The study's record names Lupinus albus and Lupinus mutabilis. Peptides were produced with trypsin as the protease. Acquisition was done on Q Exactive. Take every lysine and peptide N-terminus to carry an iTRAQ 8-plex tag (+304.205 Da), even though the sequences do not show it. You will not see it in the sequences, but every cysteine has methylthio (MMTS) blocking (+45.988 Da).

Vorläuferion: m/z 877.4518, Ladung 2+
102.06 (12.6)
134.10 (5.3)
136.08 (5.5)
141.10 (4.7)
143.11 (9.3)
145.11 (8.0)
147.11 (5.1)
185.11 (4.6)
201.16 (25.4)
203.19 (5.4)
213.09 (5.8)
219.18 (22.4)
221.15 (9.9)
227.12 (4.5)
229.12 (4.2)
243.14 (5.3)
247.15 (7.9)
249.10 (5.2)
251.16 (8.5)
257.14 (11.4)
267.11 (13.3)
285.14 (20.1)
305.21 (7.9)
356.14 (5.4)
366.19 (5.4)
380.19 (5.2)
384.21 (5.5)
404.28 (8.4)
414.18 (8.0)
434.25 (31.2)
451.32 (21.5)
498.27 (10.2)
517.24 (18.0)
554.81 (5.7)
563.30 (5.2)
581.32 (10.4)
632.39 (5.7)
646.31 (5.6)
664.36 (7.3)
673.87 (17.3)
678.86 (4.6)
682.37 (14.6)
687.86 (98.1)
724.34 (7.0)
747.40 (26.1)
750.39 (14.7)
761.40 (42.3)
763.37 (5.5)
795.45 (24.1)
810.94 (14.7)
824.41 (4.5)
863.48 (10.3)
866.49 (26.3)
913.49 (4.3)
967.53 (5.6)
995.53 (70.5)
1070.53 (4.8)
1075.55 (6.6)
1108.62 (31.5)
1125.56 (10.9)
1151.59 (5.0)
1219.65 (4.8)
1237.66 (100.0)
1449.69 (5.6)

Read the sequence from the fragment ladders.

Charge 2+ and m/z 877.4518 put the neutral mass of the precursor at 1752.889 Da.

From the N-terminus, the b series, with one proton (1.007) as its origin:
b1 434.25: +433.24 = E with the terminal +304.21
b2 581.32: +147.07 = F
b3 682.37: +101.05 = T
b4 795.45: +113.08 = L/I
b5 866.49: +71.04 = A
b6 995.53: +129.04 = E
b7 1108.62: +113.09 = L/I
b8 1237.66: +129.04 = E
Subtract the last b ion from the whole peptide (MH+, less water): 498.23 = an unread stretch

That gives EFTLAELE<498.23>; these steps do not settle the rest. Mass does not tell L from I, so L stands for either.

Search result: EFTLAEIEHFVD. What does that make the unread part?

Gap 498.23 -> HFVD (498.223)
Calculated mass 1752.888 Da; observed 1752.889 Da.

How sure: 0.99
Fragment annotation:
243.14,EI internal
257.14,HF-28 internal
285.14,HF internal
305.21,intact tag
380.19,IEH internal
384.21,HFV internal
414.18,EHF internal
434.25,b1
517.24,y4
581.32,b2
664.36,b3-18
678.86,b9-18^2
682.37,b3
687.86,b9^2
761.40,b10^2
795.45,b4
810.94,b11^2
866.49,b5
967.53,a6
995.53,b6
1108.62,b7
1219.65,b8-18
1237.66,b8